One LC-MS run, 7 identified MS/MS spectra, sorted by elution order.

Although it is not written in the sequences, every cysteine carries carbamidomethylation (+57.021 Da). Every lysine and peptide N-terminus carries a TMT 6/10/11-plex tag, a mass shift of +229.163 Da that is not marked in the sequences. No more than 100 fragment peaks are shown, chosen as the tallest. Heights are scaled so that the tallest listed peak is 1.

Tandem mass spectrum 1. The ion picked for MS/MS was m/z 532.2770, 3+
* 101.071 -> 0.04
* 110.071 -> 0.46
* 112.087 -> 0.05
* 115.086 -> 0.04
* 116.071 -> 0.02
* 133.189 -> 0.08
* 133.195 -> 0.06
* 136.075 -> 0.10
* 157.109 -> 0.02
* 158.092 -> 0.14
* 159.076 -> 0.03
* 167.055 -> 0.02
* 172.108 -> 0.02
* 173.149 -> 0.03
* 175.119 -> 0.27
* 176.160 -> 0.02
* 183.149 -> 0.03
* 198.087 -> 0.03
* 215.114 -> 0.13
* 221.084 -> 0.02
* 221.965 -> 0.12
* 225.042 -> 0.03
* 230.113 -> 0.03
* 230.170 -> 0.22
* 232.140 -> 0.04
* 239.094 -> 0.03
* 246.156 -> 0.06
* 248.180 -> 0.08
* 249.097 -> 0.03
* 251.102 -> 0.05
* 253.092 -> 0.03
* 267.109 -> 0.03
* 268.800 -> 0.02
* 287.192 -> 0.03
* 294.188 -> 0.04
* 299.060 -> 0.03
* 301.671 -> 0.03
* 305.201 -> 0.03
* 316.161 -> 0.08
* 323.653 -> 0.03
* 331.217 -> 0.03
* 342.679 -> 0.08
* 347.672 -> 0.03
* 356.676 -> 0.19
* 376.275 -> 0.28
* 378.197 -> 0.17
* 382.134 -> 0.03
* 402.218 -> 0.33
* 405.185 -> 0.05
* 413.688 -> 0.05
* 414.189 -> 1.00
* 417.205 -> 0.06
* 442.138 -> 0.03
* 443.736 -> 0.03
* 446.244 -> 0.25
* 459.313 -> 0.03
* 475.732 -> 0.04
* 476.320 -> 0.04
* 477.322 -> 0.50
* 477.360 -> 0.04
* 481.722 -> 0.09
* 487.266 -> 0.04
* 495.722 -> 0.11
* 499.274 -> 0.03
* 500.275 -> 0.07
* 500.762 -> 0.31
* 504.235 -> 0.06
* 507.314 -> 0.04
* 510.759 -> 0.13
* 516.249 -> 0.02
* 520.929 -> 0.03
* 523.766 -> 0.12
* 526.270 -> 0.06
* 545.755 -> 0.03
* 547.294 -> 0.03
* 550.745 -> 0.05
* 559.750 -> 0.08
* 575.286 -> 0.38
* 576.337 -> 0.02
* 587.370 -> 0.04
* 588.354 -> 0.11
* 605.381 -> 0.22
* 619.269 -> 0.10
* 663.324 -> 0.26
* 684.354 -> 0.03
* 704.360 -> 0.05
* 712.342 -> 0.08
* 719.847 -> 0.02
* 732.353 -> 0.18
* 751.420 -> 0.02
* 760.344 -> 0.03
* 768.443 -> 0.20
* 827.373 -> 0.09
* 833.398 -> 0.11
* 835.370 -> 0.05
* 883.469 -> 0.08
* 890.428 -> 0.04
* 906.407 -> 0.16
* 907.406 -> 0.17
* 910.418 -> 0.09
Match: TDEHDYQTK - confident
Peak assignments: 101.071 [immonium Q], 110.071 [immonium H], 136.075 [immonium Y], 230.113 [internal QT], 230.170 [intact tag], 249.097 [internal EH-H2O], 253.092 [internal HD], 267.109 [internal EH], 294.188 [y(3)-H2O++], 331.217 [b(1)], 347.672 [b(4)-H2O++], 356.676 [b(4)++], 376.275 [y(1)], 382.134 [internal DEH], 405.185 [b(5)-H2O++], 414.189 [b(5)++], 446.244 [b(2)], 459.313 [y(2)-H2O], 477.322 [y(2)], 495.722 [b(6)++], 526.270 [p-H2O+++], 547.294 [a(3)], 550.745 [b(7)-H2O++], 559.750 [b(7)++], 575.286 [b(3)], 587.370 [y(3)-H2O], 588.354 [y(3)-NH3], 605.381 [y(3)], 684.354 [a(4)], 712.342 [b(4)], 751.420 [y(4)-NH3], 768.443 [y(4)], 827.373 [b(5)], 883.469 [y(5)]

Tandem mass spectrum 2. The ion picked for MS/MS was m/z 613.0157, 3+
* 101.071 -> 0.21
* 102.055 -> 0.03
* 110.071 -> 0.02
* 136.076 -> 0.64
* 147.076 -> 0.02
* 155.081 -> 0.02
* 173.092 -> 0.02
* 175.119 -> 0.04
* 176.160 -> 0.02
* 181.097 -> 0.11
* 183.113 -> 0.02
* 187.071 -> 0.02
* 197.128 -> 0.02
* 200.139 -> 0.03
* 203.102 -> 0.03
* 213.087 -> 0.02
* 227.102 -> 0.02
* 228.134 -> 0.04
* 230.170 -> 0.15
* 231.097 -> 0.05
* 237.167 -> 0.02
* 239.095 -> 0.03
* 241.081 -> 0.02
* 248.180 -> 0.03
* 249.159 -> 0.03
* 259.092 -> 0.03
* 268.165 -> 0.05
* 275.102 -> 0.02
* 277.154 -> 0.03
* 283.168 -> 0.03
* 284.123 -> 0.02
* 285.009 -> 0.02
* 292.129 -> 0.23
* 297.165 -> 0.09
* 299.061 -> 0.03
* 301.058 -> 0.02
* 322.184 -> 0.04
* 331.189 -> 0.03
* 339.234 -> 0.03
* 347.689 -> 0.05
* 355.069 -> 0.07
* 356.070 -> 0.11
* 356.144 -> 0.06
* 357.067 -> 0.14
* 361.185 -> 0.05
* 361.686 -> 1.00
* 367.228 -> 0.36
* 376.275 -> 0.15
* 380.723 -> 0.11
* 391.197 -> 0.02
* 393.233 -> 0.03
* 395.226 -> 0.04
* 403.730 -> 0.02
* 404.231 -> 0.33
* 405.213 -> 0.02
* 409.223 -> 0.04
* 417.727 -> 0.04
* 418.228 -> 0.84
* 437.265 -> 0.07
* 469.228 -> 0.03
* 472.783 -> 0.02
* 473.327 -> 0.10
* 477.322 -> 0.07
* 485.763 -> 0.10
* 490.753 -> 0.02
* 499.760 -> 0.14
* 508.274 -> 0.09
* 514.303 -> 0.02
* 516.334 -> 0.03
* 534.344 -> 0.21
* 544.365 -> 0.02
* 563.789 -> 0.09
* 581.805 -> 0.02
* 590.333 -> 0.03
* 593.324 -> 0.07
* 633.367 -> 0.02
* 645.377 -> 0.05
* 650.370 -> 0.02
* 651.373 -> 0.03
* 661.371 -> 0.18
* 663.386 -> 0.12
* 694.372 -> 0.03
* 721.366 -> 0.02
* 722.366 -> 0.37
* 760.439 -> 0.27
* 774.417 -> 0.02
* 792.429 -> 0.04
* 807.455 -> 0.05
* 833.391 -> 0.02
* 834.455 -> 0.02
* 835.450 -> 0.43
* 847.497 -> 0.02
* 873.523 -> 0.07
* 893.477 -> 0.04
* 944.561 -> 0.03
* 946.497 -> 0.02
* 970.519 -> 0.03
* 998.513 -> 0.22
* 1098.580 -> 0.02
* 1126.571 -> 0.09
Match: ATSTAVLATEEGTK - fairly confident
Peak assignments: 102.055 [immonium E], 230.170 [intact tag], 376.275 [y(1)], 477.322 [y(2)], 516.334 [y(3)-H2O], 534.344 [y(3)], 590.333 [b(4)], 645.377 [y(4)-H2O], 661.371 [b(5)], 663.386 [y(4)], 760.439 [b(6)], 774.417 [y(5)-H2O], 792.429 [y(5)], 873.523 [b(7)], 893.477 [y(6)], 944.561 [b(8)], 946.497 [y(7)-H2O]

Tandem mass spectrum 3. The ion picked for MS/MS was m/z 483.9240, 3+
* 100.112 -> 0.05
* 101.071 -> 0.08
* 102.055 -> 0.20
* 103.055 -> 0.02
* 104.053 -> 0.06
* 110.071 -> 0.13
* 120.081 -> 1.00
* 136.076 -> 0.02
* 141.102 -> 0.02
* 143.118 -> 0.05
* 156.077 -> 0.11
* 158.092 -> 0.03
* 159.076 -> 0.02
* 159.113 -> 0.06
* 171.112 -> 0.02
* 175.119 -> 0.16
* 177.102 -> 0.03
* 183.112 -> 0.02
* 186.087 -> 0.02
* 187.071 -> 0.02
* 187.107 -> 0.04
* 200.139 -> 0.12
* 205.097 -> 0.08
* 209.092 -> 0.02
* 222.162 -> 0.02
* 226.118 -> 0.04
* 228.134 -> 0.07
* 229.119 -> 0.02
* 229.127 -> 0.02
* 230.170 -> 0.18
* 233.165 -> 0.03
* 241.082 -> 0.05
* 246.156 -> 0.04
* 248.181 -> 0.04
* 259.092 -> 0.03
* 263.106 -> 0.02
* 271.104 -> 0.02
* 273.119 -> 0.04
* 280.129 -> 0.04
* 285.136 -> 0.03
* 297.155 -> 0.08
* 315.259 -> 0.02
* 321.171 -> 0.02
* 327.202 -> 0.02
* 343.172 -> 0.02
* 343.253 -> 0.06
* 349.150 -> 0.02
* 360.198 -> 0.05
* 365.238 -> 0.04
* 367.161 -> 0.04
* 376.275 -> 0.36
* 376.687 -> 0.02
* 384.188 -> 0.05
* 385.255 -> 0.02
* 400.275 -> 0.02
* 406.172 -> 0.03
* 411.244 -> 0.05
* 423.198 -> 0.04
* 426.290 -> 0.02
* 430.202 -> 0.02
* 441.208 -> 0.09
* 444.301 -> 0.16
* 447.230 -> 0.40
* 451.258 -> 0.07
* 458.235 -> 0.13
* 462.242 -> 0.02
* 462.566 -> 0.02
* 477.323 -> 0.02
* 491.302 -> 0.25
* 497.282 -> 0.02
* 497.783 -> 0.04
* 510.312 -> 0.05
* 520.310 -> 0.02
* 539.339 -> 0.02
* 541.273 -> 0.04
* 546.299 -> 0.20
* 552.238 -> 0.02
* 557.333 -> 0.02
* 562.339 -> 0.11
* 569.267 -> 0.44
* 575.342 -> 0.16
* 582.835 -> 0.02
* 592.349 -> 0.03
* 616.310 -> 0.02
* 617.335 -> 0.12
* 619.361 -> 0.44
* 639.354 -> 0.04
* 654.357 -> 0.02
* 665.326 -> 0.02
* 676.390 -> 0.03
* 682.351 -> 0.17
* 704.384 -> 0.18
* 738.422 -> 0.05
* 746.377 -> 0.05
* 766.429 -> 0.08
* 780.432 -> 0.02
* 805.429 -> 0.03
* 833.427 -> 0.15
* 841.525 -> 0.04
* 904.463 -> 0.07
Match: LTMEEAVSNAR - confident
Peak assignments: 102.055 [immonium E], 104.053 [immonium M], 158.092 [y(1)-NH3], 175.119 [y(1)], 229.127 [y(2)-NH3], 230.170 [intact tag], 246.156 [y(2)], 273.119 [internal SNA], 315.259 [a(1)], 343.172 [y(3)-NH3], 343.253 [b(1)], 360.198 [y(3)], 426.290 [b(2)-H2O], 430.202 [y(4)-NH3], 444.301 [b(2)], 447.230 [y(4)], 546.299 [y(5)], 557.333 [b(3)-H2O], 575.342 [b(3)], 617.335 [y(6)], 676.390 [a(4)], 704.384 [b(4)], 746.377 [y(7)], 805.429 [a(5)], 833.427 [b(5)], 904.463 [b(6)]

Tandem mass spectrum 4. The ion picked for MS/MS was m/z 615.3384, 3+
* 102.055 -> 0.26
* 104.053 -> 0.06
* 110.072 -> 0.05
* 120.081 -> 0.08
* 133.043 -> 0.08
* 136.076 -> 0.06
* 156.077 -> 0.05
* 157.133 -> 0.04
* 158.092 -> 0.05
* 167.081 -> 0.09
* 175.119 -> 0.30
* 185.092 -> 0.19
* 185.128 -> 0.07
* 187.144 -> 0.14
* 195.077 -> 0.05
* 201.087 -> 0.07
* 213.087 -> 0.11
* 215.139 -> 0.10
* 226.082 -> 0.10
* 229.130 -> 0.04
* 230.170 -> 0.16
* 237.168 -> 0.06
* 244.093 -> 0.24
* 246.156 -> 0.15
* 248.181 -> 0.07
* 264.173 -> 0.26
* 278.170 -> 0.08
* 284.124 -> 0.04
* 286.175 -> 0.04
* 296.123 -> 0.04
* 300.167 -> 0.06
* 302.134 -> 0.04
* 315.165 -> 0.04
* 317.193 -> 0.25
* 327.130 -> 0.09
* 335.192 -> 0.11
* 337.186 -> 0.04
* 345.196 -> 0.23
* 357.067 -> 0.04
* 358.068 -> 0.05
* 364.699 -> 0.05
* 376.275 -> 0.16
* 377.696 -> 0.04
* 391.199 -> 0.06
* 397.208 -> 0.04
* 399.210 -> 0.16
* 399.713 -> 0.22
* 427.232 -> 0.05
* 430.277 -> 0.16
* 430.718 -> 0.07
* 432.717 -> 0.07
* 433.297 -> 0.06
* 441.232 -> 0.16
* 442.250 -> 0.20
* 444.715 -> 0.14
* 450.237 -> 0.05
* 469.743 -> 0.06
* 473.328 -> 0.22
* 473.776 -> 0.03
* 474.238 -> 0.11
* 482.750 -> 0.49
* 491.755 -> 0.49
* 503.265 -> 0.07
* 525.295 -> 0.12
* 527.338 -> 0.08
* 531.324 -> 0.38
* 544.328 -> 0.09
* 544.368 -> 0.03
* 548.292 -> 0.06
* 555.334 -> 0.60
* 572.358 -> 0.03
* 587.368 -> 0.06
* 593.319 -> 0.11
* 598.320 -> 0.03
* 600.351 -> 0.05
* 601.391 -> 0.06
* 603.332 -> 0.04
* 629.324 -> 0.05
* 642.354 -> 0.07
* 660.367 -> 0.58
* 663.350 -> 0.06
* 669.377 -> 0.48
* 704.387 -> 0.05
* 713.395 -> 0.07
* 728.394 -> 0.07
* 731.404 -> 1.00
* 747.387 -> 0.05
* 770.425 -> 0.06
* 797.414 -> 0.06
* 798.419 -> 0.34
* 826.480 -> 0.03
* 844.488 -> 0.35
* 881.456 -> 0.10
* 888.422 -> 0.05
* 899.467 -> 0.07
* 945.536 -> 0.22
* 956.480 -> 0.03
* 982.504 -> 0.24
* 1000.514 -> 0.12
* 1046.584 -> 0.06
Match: DPINETTLAETLAAR - confident
Peak assignments: 102.055 [immonium E], 157.133 [internal LA-CO], 158.092 [y(1)-NH3], 175.119 [y(1)], 185.128 [internal LA], 187.144 [internal TL-CO], 201.087 [internal AE], 215.139 [internal TL], 226.082 [internal NE-H2O], 229.130 [y(2)-NH3], 230.170 [intact tag], 244.093 [internal NE], 246.156 [y(2)], 284.124 [internal AET-H2O], 286.175 [internal TLA], 300.167 [y(3)-NH3], 302.134 [internal AET], 317.193 [y(3)], 345.196 [b(1)], 430.277 [y(4)], 442.250 [b(2)], 527.338 [a(3)], 531.324 [y(5)], 555.334 [b(3)], 642.354 [y(6)-H2O], 660.367 [y(6)], 669.377 [b(4)], 713.395 [y(7)-H2O], 731.404 [y(7)], 770.425 [a(5)], 798.419 [b(5)], 826.480 [y(8)-H2O], 844.488 [y(8)], 881.456 [b(6)-H2O], 899.467 [b(6)], 945.536 [y(9)], 982.504 [b(7)-H2O], 1000.514 [b(7)], 1046.584 [y(10)]

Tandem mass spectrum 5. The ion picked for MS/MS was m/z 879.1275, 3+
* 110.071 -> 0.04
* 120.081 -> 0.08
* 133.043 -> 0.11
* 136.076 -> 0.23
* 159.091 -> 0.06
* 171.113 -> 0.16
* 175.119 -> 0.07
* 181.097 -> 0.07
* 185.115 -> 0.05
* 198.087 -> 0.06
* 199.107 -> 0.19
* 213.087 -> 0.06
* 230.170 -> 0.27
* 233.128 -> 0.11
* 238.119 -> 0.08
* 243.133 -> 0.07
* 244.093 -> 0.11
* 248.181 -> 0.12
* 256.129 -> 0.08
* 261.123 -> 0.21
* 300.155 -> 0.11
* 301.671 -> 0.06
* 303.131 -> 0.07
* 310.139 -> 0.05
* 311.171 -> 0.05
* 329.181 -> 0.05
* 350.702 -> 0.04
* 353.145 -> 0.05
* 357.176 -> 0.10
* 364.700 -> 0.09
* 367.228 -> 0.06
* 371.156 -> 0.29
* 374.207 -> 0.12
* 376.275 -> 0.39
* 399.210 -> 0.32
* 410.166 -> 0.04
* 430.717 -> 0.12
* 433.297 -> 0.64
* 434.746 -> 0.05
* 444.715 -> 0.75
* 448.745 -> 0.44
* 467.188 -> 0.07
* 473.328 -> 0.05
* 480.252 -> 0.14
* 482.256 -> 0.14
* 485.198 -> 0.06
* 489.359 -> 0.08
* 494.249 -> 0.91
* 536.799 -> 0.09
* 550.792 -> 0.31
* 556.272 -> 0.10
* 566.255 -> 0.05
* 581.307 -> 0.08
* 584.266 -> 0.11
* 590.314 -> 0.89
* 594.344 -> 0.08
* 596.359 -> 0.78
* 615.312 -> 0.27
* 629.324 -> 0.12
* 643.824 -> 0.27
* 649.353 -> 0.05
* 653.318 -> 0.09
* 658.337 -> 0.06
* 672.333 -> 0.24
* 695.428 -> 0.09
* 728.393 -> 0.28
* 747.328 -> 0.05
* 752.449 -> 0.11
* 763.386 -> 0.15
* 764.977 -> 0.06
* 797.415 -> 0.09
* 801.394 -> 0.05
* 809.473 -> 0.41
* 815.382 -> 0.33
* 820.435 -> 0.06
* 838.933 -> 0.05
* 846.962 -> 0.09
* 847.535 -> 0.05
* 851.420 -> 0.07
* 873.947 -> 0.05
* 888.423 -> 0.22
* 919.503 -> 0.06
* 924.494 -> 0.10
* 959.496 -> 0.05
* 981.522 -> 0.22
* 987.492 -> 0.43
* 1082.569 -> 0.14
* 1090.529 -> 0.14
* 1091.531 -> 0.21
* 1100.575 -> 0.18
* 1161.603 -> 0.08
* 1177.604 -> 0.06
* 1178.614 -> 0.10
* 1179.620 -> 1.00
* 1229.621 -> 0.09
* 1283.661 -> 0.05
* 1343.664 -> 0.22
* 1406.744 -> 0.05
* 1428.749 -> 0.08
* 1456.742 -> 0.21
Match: HDFVCVIEGGLPTGDGGVYGK - confident
Peak assignments: 110.071 [immonium H], 120.081 [immonium F], 133.043 [immonium C(cam)], 136.076 [immonium Y], 171.113 [internal GL], 181.097 [internal PT-H2O], 199.107 [internal PT], 230.170 [intact tag], 238.119 [internal PTG-H2O], 243.133 [internal IE], 244.093 [internal EGG], 256.129 [internal PTG], 300.155 [internal IEG], 357.176 [internal IEGG], 364.700 [b(4)++], 367.228 [b(1)], 371.156 [internal PTGD], 376.275 [y(1)], 433.297 [y(2)], 444.715 [b(5)++], 482.256 [b(2)], 485.198 [internal PTGDGG], 494.249 [b(6)++], 550.792 [b(7)++], 581.307 [y(10)-H2O++], 590.314 [y(10)++], 596.359 [y(3)], 615.312 [b(8)++], 629.324 [b(3)], 643.824 [b(9)++], 672.333 [b(10)++], 695.428 [y(4)], 728.393 [b(4)], 752.449 [y(5)], 809.473 [y(6)], 888.423 [b(5)], 924.494 [y(7)], 959.496 [a(6)], 981.522 [y(8)], 987.492 [b(6)], 1082.569 [y(9)], 1100.575 [b(7)], 1161.603 [y(10)-H2O], 1179.620 [y(10)], 1229.621 [b(8)], 1343.664 [b(10)], 1406.744 [y(13)], 1428.749 [a(11)], 1456.742 [b(11)]

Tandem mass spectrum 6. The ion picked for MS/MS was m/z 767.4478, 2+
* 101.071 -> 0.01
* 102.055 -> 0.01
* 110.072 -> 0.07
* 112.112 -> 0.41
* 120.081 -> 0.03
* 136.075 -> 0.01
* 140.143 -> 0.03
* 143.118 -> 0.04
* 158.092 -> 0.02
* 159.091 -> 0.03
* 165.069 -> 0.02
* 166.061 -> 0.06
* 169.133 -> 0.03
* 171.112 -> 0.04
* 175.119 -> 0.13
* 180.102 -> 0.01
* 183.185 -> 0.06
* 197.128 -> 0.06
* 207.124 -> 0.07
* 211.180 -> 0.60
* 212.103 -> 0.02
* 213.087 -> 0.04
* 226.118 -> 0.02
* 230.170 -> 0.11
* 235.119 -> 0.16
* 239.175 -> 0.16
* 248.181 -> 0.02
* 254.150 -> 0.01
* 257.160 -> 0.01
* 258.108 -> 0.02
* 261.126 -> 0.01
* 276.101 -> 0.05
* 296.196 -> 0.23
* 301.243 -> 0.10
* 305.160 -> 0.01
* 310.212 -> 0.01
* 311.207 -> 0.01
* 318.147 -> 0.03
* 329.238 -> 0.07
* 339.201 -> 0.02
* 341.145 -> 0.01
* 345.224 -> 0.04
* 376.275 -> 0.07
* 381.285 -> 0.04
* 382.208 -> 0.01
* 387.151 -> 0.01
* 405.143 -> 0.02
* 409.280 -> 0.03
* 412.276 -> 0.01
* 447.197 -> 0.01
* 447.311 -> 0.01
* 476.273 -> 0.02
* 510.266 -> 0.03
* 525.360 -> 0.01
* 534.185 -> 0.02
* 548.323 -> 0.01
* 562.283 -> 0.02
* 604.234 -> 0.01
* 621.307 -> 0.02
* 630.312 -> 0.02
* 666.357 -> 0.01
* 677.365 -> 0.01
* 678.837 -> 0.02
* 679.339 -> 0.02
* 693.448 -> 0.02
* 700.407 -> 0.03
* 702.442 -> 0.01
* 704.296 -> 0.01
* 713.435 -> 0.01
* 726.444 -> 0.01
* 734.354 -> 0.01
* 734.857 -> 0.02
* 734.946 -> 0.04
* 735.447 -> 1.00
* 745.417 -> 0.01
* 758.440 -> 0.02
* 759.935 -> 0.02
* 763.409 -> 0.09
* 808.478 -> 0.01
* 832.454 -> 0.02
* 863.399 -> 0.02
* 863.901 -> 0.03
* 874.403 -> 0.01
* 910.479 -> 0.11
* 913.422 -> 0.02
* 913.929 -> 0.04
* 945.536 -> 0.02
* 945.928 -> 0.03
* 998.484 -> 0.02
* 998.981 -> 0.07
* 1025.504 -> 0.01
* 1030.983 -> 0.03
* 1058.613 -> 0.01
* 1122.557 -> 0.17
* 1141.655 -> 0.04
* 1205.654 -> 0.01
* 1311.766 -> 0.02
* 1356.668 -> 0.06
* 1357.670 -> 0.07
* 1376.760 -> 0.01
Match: VM[Oxidation]LLSTLGEAVR - fairly confident
Peak assignments: 102.055 [immonium E], 158.092 [y(1)-NH3], 175.119 [y(1)], 230.170 [intact tag], 257.160 [y(2)-NH3], 301.243 [a(1)], 329.238 [b(1)], 345.224 [y(3)], 412.276 [b(2)-CH4SO], 476.273 [b(2)], 525.360 [b(3)-CH4SO], 702.442 [b(4)], 735.447 [p-CH4SO++], 745.417 [y(7)], 758.440 [p-H2O++], 832.454 [y(8)], 945.536 [y(9)], 1058.613 [y(10)], 1141.655 [y(11)-CH4SO], 1205.654 [y(11)]

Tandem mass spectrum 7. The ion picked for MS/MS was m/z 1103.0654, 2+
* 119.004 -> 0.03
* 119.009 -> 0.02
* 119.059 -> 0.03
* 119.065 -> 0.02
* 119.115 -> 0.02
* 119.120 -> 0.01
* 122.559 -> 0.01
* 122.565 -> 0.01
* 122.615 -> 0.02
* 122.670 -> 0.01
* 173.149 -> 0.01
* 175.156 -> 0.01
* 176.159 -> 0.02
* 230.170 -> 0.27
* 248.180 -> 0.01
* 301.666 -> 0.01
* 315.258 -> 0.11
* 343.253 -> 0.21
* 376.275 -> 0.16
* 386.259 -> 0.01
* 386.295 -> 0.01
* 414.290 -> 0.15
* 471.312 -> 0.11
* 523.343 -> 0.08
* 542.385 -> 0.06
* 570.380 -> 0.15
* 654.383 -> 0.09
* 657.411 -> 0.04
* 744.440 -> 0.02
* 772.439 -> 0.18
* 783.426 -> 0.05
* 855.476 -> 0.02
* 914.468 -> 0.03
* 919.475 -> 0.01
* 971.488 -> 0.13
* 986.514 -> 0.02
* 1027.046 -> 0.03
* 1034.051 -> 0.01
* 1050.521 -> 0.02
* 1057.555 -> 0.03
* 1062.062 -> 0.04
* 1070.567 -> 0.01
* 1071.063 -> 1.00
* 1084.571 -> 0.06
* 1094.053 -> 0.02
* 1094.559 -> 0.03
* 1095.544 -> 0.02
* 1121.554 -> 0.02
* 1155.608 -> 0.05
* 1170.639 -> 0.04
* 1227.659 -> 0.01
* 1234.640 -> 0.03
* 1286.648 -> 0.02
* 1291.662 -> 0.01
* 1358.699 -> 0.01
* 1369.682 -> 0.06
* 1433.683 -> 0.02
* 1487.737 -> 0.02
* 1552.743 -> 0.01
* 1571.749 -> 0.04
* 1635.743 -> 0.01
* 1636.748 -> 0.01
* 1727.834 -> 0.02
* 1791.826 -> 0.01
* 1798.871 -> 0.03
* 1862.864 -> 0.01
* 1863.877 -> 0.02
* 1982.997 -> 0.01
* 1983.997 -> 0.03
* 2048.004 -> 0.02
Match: IAGVSDM[Oxidation]MALGMEMFK - confident
Peak assignments: 230.170 [intact tag], 315.258 [a(1)], 343.253 [b(1)], 376.275 [y(1)], 386.295 [a(2)], 414.290 [b(2)], 471.312 [b(3)], 523.343 [y(2)], 542.385 [a(4)], 570.380 [b(4)], 654.383 [y(3)], 657.411 [b(5)], 744.440 [a(6)], 772.439 [b(6)], 783.426 [y(4)], 855.476 [b(7)-CH4SO], 914.468 [y(5)], 919.475 [b(7)], 971.488 [y(6)], 986.514 [b(8)-CH4SO], 1050.521 [b(8)], 1057.555 [b(9)-CH4SO], 1071.063 [p-CH4SO++], 1084.571 [y(7)], 1094.053 [p-H2O++], 1094.559 [p-H2O++ M+1], 1121.554 [b(9)], 1155.608 [y(8)], 1170.639 [b(10)-CH4SO], 1227.659 [b(11)-CH4SO], 1234.640 [b(10)], 1286.648 [y(9)], 1291.662 [b(11)], 1358.699 [b(12)-CH4SO], 1369.682 [y(10)-CH4SO], 1433.683 [y(10)], 1487.737 [b(13)-CH4SO], 1571.749 [y(12)-CH4SO], 1635.743 [y(12)], 1636.748 [y(12) M+1], 1727.834 [y(14)-CH4SO], 1791.826 [y(14)], 1798.871 [y(15)-CH4SO], 1862.864 [y(15)], 1863.877 [y(15) M+1]

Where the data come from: The sample was sourced from Oceanidesulfovibrio marinus. The digest was prepared with trypsin. Instrument and fragmentation method: Q Exactive Plus, HCD.